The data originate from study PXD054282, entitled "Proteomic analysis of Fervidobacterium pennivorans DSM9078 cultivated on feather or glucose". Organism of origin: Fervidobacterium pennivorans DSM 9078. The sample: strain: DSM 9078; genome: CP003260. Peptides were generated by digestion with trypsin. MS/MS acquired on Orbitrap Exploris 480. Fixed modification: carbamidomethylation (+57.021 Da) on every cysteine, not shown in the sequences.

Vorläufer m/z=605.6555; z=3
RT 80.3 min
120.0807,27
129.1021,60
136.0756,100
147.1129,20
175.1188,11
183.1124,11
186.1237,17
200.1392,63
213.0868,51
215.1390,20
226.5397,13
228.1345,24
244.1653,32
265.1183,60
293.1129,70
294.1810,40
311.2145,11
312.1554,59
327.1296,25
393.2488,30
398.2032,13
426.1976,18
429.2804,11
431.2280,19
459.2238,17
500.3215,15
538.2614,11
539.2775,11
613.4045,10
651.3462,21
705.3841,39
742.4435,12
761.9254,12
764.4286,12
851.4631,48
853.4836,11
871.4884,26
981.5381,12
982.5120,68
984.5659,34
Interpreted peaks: 147.1129 = y1, 244.1653 = y2, 429.2804 = y4, 500.3215 = y5, 613.4045 = y6, 742.4435 = y7, 871.4884 = y8, 984.5659 = y9, 705.3841 = y13(2+), 761.9254 = y14(2+), 293.1129 = b2, 129.1021 = y1-H2O, 853.4836 = y8-H2O, 265.1183 = a2, 327.1296 = PDN internal, 426.1976 = PDNV internal, 136.0756 = imm. Y
Peptide: YEIPDNVLEELAGKPK, probability 0.99
Modified residues: none
Mass error: -0.8 ppm
Matched intensity: 48%
Cleavages seen: 10 of 15
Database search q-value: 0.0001
Residues the ladder does not order: Y1-E2, P4-V7, G13-K14
Likely interfering peptide: NLMSIIYAER, 2+, precursor 605.32. Ions: 175.1188 = y1, 228.1345 = b2, 538.2614 = y4, 651.3462 = y5, 764.4286 = y6, 851.4631 = y7